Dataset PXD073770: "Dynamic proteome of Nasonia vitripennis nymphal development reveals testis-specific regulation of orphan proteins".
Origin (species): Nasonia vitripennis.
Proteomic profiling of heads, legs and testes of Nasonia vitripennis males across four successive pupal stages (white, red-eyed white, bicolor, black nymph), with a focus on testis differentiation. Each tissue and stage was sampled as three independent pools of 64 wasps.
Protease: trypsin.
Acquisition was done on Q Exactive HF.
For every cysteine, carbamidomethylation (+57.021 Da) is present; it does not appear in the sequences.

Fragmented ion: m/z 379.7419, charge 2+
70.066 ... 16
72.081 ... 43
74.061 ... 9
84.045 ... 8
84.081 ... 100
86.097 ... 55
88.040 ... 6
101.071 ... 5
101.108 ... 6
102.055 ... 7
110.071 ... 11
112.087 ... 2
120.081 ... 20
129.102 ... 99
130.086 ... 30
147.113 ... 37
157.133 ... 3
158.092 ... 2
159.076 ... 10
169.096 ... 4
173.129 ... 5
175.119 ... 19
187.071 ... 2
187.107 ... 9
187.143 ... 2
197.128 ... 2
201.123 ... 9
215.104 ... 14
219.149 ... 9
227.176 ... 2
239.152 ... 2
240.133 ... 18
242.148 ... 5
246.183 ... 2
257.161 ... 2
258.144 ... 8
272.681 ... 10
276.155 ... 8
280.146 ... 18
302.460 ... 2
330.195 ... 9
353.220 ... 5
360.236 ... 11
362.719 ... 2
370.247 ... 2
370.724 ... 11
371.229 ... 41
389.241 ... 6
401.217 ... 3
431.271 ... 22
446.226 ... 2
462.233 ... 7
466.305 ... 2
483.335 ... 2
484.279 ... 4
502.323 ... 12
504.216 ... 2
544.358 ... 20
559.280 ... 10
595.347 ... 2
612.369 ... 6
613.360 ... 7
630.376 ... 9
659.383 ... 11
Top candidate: AIGKIEK (strong, 85%)
Modifications: none | Elemental formula: C34H63N9O10 | Explained intensity: 52% | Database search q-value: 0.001
Peaks accounted for: 84.045 immonium E-H2O; 84.081 immonium K-NH3; 86.097 immonium L/I; 101.108 immonium K; 102.055 immonium E; 129.102 y1-H2O; 130.086 y1-NH3; 147.113 y1; 157.133 a2; 242.148 b3; 258.144 y2-H2O; 276.155 y2; 353.220 b4-NH3; 370.247 b4; 371.229 p-NH3 2+; 389.241 y3; 466.305 b5-NH3; 483.335 b5; 595.347 b6-NH3; 612.369 b6